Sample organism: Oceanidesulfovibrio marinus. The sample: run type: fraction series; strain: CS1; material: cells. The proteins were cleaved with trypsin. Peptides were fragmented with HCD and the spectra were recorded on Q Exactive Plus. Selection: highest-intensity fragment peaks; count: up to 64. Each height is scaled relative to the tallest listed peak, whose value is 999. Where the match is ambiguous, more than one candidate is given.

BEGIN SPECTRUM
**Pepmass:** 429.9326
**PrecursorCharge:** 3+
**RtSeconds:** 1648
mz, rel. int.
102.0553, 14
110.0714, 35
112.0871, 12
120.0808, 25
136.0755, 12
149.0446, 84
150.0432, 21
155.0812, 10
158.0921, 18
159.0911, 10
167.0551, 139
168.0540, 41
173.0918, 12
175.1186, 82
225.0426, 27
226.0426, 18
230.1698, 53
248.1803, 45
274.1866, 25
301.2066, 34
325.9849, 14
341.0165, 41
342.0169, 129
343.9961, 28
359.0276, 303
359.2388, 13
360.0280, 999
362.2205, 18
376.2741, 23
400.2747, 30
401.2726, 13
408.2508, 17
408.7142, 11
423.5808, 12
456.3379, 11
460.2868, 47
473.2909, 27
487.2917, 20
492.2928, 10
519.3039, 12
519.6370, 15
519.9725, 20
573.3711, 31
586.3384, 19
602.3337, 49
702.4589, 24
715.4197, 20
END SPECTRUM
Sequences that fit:
- K[TMT6plex]DELLTAIR | moderate, 80%
- [TMT6plex]-KDELLTAIR | very low, 5%
The doubt is over which residue is modified.
Protein's organism: Oceanidesulfovibrio marinus
Measured neutral mass: 1286.776 Da
Explained peaks (best match): Imm-E 102.06, Imm-R-NH3 112.09, y1-NH3 158.09, y1 175.12, whole tag 230.17, y3 359.24, y7++ 408.25, y4 460.29, b2 473.29, y5 573.37, b3 602.33, b4 715.42